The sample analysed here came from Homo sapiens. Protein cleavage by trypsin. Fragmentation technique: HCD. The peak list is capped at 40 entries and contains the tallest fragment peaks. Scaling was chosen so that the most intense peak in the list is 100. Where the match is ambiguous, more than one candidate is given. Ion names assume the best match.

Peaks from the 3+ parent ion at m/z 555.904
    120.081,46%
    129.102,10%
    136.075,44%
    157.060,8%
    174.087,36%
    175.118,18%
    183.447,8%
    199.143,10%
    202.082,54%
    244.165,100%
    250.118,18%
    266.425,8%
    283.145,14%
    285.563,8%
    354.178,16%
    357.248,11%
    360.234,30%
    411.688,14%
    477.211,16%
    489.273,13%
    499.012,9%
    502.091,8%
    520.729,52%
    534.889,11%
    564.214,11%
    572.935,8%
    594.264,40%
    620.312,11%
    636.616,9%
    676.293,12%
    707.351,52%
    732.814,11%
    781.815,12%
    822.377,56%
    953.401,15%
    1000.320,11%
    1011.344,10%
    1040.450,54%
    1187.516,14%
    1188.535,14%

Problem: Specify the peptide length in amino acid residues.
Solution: It has 14 residues.

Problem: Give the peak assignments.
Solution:
m/z 175.118: y1
m/z 360.234: y3
m/z 489.273: y4
m/z 620.312: y5
m/z 707.351: y6
m/z 354.178: y6++
m/z 822.377: y7
m/z 411.688: y7++
m/z 477.211: y8++
m/z 1040.450: y9
m/z 520.729: y9++
m/z 1187.516: y10
m/z 594.264: y10++
m/z 732.814: y12++
m/z 202.082: b2
m/z 174.087: a2
m/z 120.081: immonium F
m/z 136.075: immonium Y

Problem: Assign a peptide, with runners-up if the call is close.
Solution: NSNYFSMDSMEGKR, 0.99

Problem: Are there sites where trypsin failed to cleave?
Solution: Missed sites: 1, after K13.

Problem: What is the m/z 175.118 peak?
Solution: m/z 175.118 is labelled y1, which refers to the last residue (R), charge 1+.

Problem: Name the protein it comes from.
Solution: Tripartite motif-containing protein 29 (TRIM29, Q14134), residues 90 to 103.